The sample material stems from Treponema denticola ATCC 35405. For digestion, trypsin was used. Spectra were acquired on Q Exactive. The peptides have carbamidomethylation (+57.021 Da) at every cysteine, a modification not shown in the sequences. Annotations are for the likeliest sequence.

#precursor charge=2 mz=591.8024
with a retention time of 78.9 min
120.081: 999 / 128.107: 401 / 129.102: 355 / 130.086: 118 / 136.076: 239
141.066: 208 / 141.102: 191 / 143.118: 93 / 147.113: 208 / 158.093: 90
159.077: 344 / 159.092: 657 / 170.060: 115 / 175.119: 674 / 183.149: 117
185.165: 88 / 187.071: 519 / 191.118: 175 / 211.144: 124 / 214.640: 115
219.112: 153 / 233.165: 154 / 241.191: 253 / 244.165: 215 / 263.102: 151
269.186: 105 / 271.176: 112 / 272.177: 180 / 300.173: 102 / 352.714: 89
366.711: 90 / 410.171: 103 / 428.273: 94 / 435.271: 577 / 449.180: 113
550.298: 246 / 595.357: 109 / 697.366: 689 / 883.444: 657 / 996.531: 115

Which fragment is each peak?
175.119 y1+ +R, 435.271 y3+ +FI, 550.298 y4+ +D, 697.366 y5+ +F, 883.444 y6+ +W, 996.531 y7+ +I, 187.071 b2+ +GE, 158.093 y1-NH3+, 271.176 y2-NH3+, 159.077 a2+, 263.102 internal FD, 272.177 internal IW-CO, 300.173 internal IW, 410.171 internal FDF, 449.180 internal WFD, 120.081 Imm-F, 159.092 Imm-W

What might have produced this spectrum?
GEIWFDFIR (secure, 99%)

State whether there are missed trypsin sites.
There are none.

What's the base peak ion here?
The identity of the m/z 120.081 peak is Imm-F: the immonium ion of phenylalanine.

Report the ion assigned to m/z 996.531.
Ion: y7+. m/z: 996.531. Corresponds to the last 7 residues (IWFDFIR), charge 1+.